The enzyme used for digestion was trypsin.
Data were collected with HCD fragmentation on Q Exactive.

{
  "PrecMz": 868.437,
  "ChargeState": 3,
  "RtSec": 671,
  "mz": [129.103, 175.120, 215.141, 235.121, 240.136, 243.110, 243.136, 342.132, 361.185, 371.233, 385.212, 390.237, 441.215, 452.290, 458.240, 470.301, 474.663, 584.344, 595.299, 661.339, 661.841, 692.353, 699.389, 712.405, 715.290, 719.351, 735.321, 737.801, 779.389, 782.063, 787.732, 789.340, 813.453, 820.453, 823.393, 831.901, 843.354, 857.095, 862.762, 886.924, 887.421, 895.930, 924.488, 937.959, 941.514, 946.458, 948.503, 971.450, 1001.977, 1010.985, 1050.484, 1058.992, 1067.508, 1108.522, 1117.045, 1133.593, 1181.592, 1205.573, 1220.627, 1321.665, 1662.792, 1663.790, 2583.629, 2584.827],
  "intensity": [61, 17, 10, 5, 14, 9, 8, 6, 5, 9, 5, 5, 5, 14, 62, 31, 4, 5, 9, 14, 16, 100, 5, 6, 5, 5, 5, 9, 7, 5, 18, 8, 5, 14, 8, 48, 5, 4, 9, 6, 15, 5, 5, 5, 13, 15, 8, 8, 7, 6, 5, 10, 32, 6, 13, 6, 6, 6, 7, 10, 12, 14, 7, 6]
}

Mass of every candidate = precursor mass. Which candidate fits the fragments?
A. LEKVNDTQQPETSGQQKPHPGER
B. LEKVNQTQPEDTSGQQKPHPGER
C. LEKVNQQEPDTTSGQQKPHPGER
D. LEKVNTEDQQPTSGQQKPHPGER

It is B, LEKVNQTQPEDTSGQQKPHPGER. The b and y ions that match come to 17 for A, 24 for B, 20 for C and 17 for D.

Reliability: almost certain, 99%
Identified fragments: y1 at 175.12, y3 at 361.19, y4 at 458.24, y5 at 595.30, y6 at 692.35, y7 at 820.45, y8 at 948.50, y10 at 1133.59, y11 at 1220.63, y12 at 1321.67, y12^2 at 661.34, y15 at 1662.79, y15^2 at 831.90, y16^2 at 895.93, y17^2 at 946.46, y19^2 at 1067.51, y20^2 at 1117.05, y21^3 at 787.73, b2 at 243.14, b3 at 371.23, b4 at 470.30, b5 at 584.34, b6 at 712.41, b7 at 813.45, b8 at 941.51, y4-NH3 at 441.22, y15-NH3^2 at 823.39, y16-H2O^2 at 886.92, y16-NH3^2 at 887.42, y18-NH3^2 at 1001.98, y19-NH3^2 at 1058.99, y20-NH3^2 at 1108.52, b4-H2O at 452.29, b8-NH3 at 924.49, a2 at 215.14, prec-NH3^3 at 862.76, internal PH at 235.12, internal NQ at 243.11, internal PED at 342.13, y12^2 M+1 at 661.84, y15 M+1 at 1663.79